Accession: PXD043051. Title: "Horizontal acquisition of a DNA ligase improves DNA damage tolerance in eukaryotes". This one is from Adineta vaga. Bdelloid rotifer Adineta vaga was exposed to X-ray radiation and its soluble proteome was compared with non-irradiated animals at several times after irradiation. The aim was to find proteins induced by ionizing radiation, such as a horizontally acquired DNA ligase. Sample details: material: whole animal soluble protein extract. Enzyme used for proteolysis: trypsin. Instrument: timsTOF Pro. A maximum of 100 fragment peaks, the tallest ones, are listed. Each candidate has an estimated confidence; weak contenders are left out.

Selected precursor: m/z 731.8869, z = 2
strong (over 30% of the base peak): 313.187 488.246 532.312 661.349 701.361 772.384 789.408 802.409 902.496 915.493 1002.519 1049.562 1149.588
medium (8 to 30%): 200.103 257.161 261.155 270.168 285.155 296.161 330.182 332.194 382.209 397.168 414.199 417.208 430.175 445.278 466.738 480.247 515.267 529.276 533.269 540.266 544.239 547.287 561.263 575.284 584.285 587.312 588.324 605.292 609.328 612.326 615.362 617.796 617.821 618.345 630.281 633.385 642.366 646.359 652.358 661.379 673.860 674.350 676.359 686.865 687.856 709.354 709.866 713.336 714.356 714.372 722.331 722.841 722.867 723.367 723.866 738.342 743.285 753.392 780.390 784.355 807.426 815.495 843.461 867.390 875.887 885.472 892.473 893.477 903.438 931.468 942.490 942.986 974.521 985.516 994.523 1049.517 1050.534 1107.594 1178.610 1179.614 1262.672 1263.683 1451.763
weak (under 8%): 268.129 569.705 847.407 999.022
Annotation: 261.155 = y2+ +NK, 332.194 = y3+ +A, 445.278 = y4+ +L, 532.312 = y5+ +S, 661.349 = y6+ +Q[+0.9840], 789.408 = y7+ +Q, 902.496 = y8+ +L, 1049.562 = y9+ +F, 1178.610 = y10+ +E, 646.359 = y11++ +I, 285.155 = b3+ +GNI, 414.199 = b4+ +E, 561.263 = b5+ +F, 674.350 = b6+ +L, 802.409 = b7+ +Q, 931.468 = b8+ +Q[+0.9840], 772.384 = y7-NH3+, 885.472 = y8-NH3+, 268.129 = b3-NH3+, 397.168 = b4-NH3+, 544.239 = b5-NH3+, 257.161 = a3+, 533.269 = a5+, 722.867 = p-H2O++, 723.367 = p-NH3++, 723.866 = p-NH3++ M+1, 1179.614 = y10+ M+1
Peptide matches:
  GNIEFLQQ[+0.9840]SLANK (99%)
Modifications: deamidation on Q8; Molecular formula: C64H103N17O22; Mass error: +8.8 ppm; Share of listed intensity explained: 40%; Cleavages seen: 10 of 12; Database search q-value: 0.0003; Neutral mass: 1461.759 Da; Order not shown by the fragments: G1-N2, N12-K13